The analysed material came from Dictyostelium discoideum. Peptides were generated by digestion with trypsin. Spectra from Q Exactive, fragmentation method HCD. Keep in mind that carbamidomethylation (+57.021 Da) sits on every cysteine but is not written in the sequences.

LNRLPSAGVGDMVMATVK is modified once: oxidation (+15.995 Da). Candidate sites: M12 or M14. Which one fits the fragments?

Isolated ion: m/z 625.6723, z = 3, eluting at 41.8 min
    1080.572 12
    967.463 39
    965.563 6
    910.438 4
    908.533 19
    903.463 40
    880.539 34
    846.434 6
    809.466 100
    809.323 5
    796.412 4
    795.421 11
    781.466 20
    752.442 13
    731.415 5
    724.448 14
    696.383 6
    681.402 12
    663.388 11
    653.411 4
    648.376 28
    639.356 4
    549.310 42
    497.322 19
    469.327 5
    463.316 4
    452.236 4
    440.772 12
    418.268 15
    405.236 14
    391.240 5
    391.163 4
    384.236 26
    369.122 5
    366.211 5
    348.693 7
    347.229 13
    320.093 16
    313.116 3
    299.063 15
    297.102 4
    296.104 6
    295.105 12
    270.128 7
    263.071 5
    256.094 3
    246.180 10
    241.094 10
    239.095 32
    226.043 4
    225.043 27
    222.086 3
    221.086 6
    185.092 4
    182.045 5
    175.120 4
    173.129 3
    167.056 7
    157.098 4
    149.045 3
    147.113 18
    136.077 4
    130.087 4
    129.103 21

Looking at y5 at 549.310 and y6 at 648.376, the match is with M12, not with M14. The modified residue is M12: LNRLPSAGVGDM[Oxidation]VMATVK.

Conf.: firm
Matched peaks: 129.103 is y1-H2O | 130.087 is y1-NH3 | 147.113 is y1 | 157.098 is internal GV | 185.092 is internal PS | 246.180 is y2 | 263.071 is internal DM[Oxidation] | 320.093 is internal GDM[Oxidation] | 347.229 is y3 | 384.236 is b3 | 405.236 is b8²⁺ | 418.268 is y4 | 469.327 is a4 | 497.322 is b4 | 549.310 is y5 | 648.376 is y6 | 653.411 is a6 | 663.388 is b6-H2O | 681.402 is b6 | 724.448 is a7 | 731.415 is y7-CH4SO | 752.442 is b7 | 781.466 is a8 | 795.421 is y7 | 809.466 is b8 | 880.539 is a9 | 903.463 is y9-CH4SO | 908.533 is b9 | 910.438 is y8 | 965.563 is b10 | 967.463 is y9 | 1080.572 is b11